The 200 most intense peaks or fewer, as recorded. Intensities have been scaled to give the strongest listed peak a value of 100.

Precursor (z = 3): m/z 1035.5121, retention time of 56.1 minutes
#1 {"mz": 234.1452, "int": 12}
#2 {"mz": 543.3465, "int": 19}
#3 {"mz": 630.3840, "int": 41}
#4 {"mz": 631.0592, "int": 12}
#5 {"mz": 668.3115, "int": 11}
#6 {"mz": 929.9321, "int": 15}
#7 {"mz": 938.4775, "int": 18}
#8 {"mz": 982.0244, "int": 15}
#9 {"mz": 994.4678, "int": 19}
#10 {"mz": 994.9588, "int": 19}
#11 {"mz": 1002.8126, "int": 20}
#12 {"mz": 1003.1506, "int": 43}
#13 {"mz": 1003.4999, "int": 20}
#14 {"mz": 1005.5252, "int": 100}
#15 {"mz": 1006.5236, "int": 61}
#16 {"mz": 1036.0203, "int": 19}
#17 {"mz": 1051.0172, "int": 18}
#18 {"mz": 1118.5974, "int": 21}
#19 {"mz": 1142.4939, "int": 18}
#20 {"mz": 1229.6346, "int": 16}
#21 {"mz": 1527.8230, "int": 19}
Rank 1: VPADC(cam)SVEFHPHGGSPAIQLPYDSPLVSK 90%
PTMs: carbamidomethylation on C5; Molecular formula: C139H210N36O43S; Monoisotopic mass: 3103.5073 Da; Error: +2.3 ppm; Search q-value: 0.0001; Observed mass: 3103.514 Da; Residues the ladder does not order: V1-H10, P11-S15, P16-I18, P21-D23, P25-V27, S28-K29
Peaks accounted for: 234.1452 (y2+); 543.3465 (y5+); 630.3840 (y6+); 929.9321 (b18++); 982.0244 (y19++); 1005.5252 (y9+); 1006.5236 (y9+ 13C); 1118.5974 (y10+); 1142.4939 (b10+); 1229.6346 (y11-NH3+); 1527.8230 (y14+)

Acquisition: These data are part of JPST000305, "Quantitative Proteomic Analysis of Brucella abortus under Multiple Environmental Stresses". Sample species: Brucella abortus. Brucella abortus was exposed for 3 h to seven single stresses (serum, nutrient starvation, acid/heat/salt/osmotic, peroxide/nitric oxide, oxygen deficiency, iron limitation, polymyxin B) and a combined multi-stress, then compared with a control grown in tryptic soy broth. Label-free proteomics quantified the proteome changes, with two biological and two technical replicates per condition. Experimental condition: strain: 104-M; material: cells. The proteins had been digested by trypsin. Data acquired on Q Exactive.